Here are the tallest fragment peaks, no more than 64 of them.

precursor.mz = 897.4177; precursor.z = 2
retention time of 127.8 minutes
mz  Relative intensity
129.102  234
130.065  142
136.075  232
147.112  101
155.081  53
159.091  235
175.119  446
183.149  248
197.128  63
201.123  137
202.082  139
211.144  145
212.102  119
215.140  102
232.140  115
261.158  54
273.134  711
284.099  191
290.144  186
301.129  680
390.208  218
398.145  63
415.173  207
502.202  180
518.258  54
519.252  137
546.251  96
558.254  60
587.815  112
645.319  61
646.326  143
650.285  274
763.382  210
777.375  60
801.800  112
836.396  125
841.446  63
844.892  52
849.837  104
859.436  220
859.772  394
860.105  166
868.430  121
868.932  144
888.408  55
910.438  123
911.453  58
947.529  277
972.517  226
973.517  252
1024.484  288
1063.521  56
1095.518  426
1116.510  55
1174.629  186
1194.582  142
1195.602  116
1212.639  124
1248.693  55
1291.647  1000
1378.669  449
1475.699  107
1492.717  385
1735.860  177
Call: NWNSPVANFIMESQR with an M+1 precursor (0.90)
PTMs: none
Elemental formula: C78H117N23O24S
Calculated mass: 1791.8363 Da
Share of listed intensity explained: 56%
Protein: Aspartate--tRNA ligase, mitochondrial (DARS2, Q6PI48)
Observed mass: 1792.821 Da (M+1 peak)
Residues whose order the peaks leave open: N1-W2, S13-Q14
Assigned peaks: Imm-W = 159.091, y1 = 175.119, int PV = 197.128, int NS = 202.082, int FI = 261.158, a2 = 273.134, b2-17 = 284.099, b2 = 301.129, y3 = 390.208, b3-17 = 398.145, b3 = 415.173, b4 = 502.202, y4 = 519.252, y11^2+ = 646.326, y5 = 650.285, y6 = 763.382, p-17^2+ = 888.408, y7 = 910.438, y8 = 1024.484, y9 = 1095.518, y10 = 1194.582, y11 = 1291.647, y12 = 1378.669, y13-17 = 1475.699, y13 = 1492.717

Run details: The sample is from Homo sapiens. The sample: material: colon mucosal biopsy (sigmoid colon); clinical group: healthy; treatment: snap frozen; time: 0 min before stabilization; method: label-free nanoLC-MS/MS, Q Exactive Plus, positive HCD. The proteins underwent trypsin digestion. Fragmentation was done with HCD.